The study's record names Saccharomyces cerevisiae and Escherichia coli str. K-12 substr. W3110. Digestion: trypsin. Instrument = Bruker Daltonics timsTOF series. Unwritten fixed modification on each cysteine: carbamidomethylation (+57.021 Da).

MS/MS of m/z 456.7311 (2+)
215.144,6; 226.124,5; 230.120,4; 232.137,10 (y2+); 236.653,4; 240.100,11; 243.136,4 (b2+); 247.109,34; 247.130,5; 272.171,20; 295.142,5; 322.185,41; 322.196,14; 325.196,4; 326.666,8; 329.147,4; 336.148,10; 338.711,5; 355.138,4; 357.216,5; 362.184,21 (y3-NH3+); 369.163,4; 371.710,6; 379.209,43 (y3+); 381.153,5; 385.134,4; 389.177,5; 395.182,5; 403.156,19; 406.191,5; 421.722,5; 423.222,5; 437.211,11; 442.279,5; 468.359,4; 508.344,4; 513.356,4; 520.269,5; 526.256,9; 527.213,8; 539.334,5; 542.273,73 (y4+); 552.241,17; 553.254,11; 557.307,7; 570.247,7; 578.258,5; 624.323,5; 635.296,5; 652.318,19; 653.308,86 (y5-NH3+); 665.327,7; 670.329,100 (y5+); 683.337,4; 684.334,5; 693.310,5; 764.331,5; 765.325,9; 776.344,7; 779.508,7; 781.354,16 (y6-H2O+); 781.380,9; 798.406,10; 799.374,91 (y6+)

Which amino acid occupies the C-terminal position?
R (arginine).

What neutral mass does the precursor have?
911.448 Da, where the mass equals 2 times (m/z − 1.00728).

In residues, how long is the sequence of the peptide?
7 amino acid residues.

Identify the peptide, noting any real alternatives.
  LEQYFGR (99%)

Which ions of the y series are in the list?
y2, y3, y4, y5 and y6.

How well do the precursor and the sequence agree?
Computed m/z 456.7323, giving -2.7 ppm error.

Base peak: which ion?
The signal at m/z 670.329 corresponds to y5+, namely the last 5 residues (QYFGR), charge 1+.

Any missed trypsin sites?
The peptide contains none.